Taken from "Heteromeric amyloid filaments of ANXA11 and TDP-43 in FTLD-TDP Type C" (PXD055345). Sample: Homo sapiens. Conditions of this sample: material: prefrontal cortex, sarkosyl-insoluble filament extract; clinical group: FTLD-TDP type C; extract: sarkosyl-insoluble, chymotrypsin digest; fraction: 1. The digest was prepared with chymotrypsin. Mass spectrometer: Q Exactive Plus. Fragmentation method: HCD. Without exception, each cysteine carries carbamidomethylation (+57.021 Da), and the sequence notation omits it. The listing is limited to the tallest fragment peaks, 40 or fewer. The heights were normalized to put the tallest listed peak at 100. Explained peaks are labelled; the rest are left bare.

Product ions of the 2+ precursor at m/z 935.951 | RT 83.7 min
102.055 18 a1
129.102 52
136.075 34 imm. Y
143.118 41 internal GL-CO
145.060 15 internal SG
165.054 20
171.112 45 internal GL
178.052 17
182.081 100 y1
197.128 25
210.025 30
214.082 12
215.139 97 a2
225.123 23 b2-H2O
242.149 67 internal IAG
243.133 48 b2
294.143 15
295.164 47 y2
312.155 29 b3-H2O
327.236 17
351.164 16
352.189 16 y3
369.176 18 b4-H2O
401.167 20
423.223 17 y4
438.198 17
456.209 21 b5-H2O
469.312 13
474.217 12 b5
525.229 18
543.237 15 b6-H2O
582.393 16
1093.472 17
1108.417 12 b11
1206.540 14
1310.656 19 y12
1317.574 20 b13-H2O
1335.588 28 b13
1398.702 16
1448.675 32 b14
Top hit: ELSGSSSEDSEKVIAGLY
Reliability: 99%
Modified residues: none | Chemical formula: C79H127N19O33 | Theoretical neutral mass: 1869.8844 Da | Matched intensity: 70%